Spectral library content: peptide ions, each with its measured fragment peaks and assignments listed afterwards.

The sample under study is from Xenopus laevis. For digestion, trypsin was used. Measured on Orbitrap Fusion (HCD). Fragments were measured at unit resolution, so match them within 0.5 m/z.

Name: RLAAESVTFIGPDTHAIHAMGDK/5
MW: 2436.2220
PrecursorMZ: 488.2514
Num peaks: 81
120.2 54 Imm-F
129.1 52 a1 or y1-18
136.2 78
147.1 27 y1
175.1 53
182.1 27
201.1 37
221.2 100
233.2 46
239.1 26
249.1 34
251.2 25
303.2 68
319.1 20 y3
329.9 23 y6^2
331.2 30
374.4 20
383.2 23
431.6 39 y12^3
450.5 41 y4 or y13^3
469.1 33
483.6 40
491.8 64
502.7 47
521.3 30 y5
541.1 58 y10^2 or b5
548.3 49
573.4 21 b11^2
598.3 44 y11^2
610.3 37 b6-18
628.4 52 b6
629.5 27 b6 iso1
675.5 62 y13^2
676.4 42
699.4 29 a7
731.6 19 y14^2
732.4 19
754.3 23 y7-17
759.3 21
760.4 20
776.4 51
810.3 15
810.9 12
811.5 12
814.3 23
842.4 18 y8
843.3 14
927.5 16
928.4 9
975.6 7 b9
979.4 8 y9
998.4 6
999.4 6
1000.4 4
1013.4 4 y19^2
1037.6 3
1049.5 6 y20^2
1080.5 4 y10
1090.6 3
1122.5 2
1135.6 2
1136.7 1
1146.6 2
1147.5 2
1195.4 2
1203.5 8
1204.6 4
1206.5 2
1217.6 2
1275.5 1
1293.5 2
1316.8 2
1317.6 2
1319.5 2
1324.4 2
1332.5 2
1335.7 2
1445.6 2
1461.9 1
1513.6 1
1565.8 1
Chance of being right: 99%

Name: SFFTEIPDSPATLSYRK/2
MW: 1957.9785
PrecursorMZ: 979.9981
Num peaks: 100
120.2 4
129.2 16
136.1 11 Imm-Y
147.0 5 y1
169.2 4
185.2 4
207.0 9 a2
213.1 9
226.1 5
231.1 9
235.1 15 b2
244.2 7
303.5 6
336.9 5
360.1 7
378.2 11
382.2 9 b3
383.2 5
447.1 8
465.2 13 b4-18
466.3 8
470.1 7
483.2 7 b4
484.2 7
511.2 8
541.2 8
560.1 8
576.3 12
594.2 26 b5-18
595.4 8 b5-18 iso1
612.3 16 b5
613.3 6 b5 iso1
617.9 11 y11^2
636.5 8
666.2 7 y5
674.3 12 y12^2
707.3 7 b6-18
710.1 10
716.4 8
725.4 7 b6
759.8 8
767.3 8 y6
800.6 8
818.4 7
847.9 8
875.4 12
890.2 13
899.8 7
906.5 9
916.6 7
923.8 8
925.0 9
1007.6 7
1022.4 18 y9
1023.5 16
1024.4 7
1041.6 6
1045.1 9
1106.6 9
1107.5 12
1115.6 22
1127.7 8
1142.8 10
1183.5 8
1217.6 15 y11-17
1224.6 9
1234.5 93 y11
1235.6 100
1236.6 32
1276.6 8
1305.9 6
1335.7 6
1347.6 10 y12
1348.7 7 y12 iso1
1349.7 7
1393.2 5
1405.1 6
1438.3 4
1453.6 5
1456.8 3
1474.5 5
1476.7 13 y13
1502.3 3
1534.7 4
1543.8 2
1556.5 2
1574.8 3
1583.8 3
1621.0 2
1647.8 4
1663.2 1
1666.1 3
1676.7 3
1704.2 1
1720.1 3
1725.7 2
1729.9 2
1739.0 2
1847.2 2
1905.5 1
Chance of being right: 99%

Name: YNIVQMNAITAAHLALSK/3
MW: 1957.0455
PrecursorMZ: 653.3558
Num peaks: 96
129.2 50 y1-18
136.1 100 Imm-Y
147.1 24 y1
173.1 42
186.2 51
199.2 24
200.1 24
201.1 40
228.0 27
233.1 37
278.1 92 b2
279.1 21
357.2 16
358.1 15
361.0 14
374.2 19 b3-17
375.3 15
391.2 22 b3
418.2 16 y4
427.2 23
445.2 26
446.4 15
478.2 15
498.3 29
506.4 14
512.9 12 y10^2
530.3 14
531.4 12
591.0 12
599.4 15 y17^3
641.0 17
650.3 21
662.3 31 y13-18^2 or y13-17^2
668.0 33
699.5 23
706.5 28
725.2 15
726.1 29 y14-18^2
727.0 16
761.1 14
777.2 16
810.6 28 y8
821.2 15
839.3 18
854.1 16 b16-18^2
875.5 20
890.3 14
911.5 48 y9
912.6 29 y9 iso1
943.3 16
969.1 13
975.5 15
977.5 30
1021.2 11
1024.6 21 y10
1031.9 12
1091.6 38
1092.5 15
1095.7 11 y11
1105.6 6
1106.6 14
1107.6 8
1127.5 6
1169.8 8
1191.6 11 y12-18 or a11
1201.5 4 b11-18
1208.6 6
1209.6 13 y12
1210.7 14
1211.5 5
1233.7 4
1320.4 3
1340.7 10 y13
1341.7 6 y13 iso1
1342.8 5
1386.6 4
1397.7 3
1402.4 2
1440.5 4
1452.0 3
1453.8 2
1475.0 3
1499.8 3
1525.0 2
1528.4 1
1536.0 1
1571.6 2
1572.9 2
1578.8 1
1608.6 4
1617.6 1
1652.3 3
1661.6 1
1668.0 2
1714.7 1
1739.8 1
Chance of being right: 99%

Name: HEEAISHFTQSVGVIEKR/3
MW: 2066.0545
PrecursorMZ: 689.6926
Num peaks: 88
129.1 33
136.1 34
147.1 33
175.1 100 y1
185.2 14
199.2 34
227.2 33
239.1 17 a2
244.2 23
260.1 23
267.1 34 b2
273.0 16
301.1 18
303.1 46 y2
326.1 23
388.8 40
393.9 19
397.2 41
402.7 98 b7^2
430.2 14
431.2 21
448.2 13
456.3 17 b12^3
476.2 60 b8^2
517.7 32 b9-18^2
526.7 46 b9^2
560.4 35
576.4 27
581.6 22
590.8 31 b10^2
634.4 38 b11^2
667.4 29 b6
674.7 27 b12-18^2
683.8 64
701.4 63 y6
702.3 16 y6 iso1
712.3 22 b13^2
718.4 16
744.4 17 y13^2
799.3 14
800.4 23 y7
832.6 25
867.4 36
887.5 58 y8
888.6 19 y8 iso1
896.9 34
900.7 19
901.5 27
965.6 44 y17^2
966.5 18
980.5 19
985.1 19
1005.5 10
1015.5 38 y9
1016.4 23 y9 iso1
1037.5 24
1039.4 11
1051.6 11
1116.6 58 y10
1117.6 45 y10 iso1
1118.7 12
1149.7 7
1150.6 13
1184.3 8
1204.6 6
1220.6 4
1263.6 32 y11
1264.9 10
1266.1 7
1298.1 4
1308.7 4
1310.8 2
1315.6 2
1342.0 3
1365.0 4
1367.6 5
1471.4 3
1473.0 2
1477.5 2
1488.7 3
1489.9 2
1493.6 2
1564.8 2
1569.7 2
1617.8 1 b15-18
1628.9 1
1629.9 2
1806.6 1
Chance of being right: 99%

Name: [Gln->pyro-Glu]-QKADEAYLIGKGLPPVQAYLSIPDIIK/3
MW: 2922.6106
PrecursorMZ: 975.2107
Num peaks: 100
129.1 29 y1-18
136.1 29 Imm-Y
147.0 14 y1
159.0 12
183.1 8
187.1 8 y3^2
213.1 14
214.1 9
216.1 10
257.2 9
260.2 14 y2
294.2 17 b3-17
311.3 13 b3
326.2 14
341.1 9
356.2 13 y3-17
373.2 8 y3
381.6 7
422.1 11
426.2 12 b4
441.2 9
459.3 8
493.2 8
494.3 9
545.3 9
555.2 16 b5
567.2 11
585.3 37 y5
586.3 15 y5 iso1
587.3 13
621.6 13
648.9 14
658.6 14
673.2 14
684.3 14
699.4 17
729.6 23
777.6 100 y14^2
778.4 65
785.5 21 y7
786.8 21
789.9 16
856.4 18
880.9 19
883.4 16
891.0 16
894.4 27
898.6 26 y8
904.3 28
917.2 20
923.2 28
961.5 20
963.2 20
1011.5 20 y19^2
1016.5 23
1017.9 20
1026.6 34
1047.8 32
1061.5 24 y9
1105.7 23
1111.6 17
1125.0 19
1128.6 17
1165.9 19
1181.5 21
1216.2 15
1240.0 17
1260.7 24 y11
1263.9 20
1295.6 21
1298.5 17
1311.2 14
1361.7 17
1369.0 20
1370.8 19 b13
1371.7 17 b13 iso1
1372.8 25
1403.5 7
1407.2 6 y26^2
1456.7 9 y13
1457.9 7 y13 iso1
1458.8 7
1467.6 20 b14
1553.7 7
1554.9 14
1555.9 17
1556.9 5
1564.8 9 b15
1576.7 7
1609.1 9
1652.9 3
1658.4 3
1665.9 6
1691.7 4
1697.8 3
1706.0 6 y16-18
1730.1 2
1732.9 2
1752.4 2
1763.3 3
Chance of being right: 98%

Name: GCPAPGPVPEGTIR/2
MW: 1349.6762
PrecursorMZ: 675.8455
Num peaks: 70
129.1 21
141.1 10
155.0 11
169.0 34
197.1 17
199.1 9
201.0 13
214.1 14
224.2 11
230.1 9 a3
242.2 11
258.0 29 b3
323.3 16
329.1 16 b4
336.8 16
338.1 10
351.1 16
357.2 8
417.1 6
434.7 12 y8^2
462.4 7
463.5 9 y9^2
466.2 5 b6-17
467.2 5
504.2 8
511.8 100 y10^2
535.1 8
547.5 11 y11^2
563.3 8
567.3 11
666.1 15
667.3 11
672.3 70 y6
673.3 23 y6 iso1
715.3 5
725.4 5
753.4 5 y7-18
771.5 7 y7
794.4 6
795.4 7
815.9 3
829.7 4
846.2 3
868.4 20 y8
869.4 10 y8 iso1
877.0 3
923.4 7
924.4 11
925.4 33 y9
926.5 18 y9 iso1
994.4 15
995.4 16
1005.5 3 y10-17
1007.4 3
1022.5 85 y10
1023.5 70 y10 iso1
1024.6 3
1093.5 5 y11
1107.6 5
1108.5 21
1109.5 8
1120.9 2
1165.3 2
1190.7 2 y12
1221.8 2
1225.7 1
1249.6 2
1253.0 1
1266.4 2
1267.5 2
Chance of being right: 99%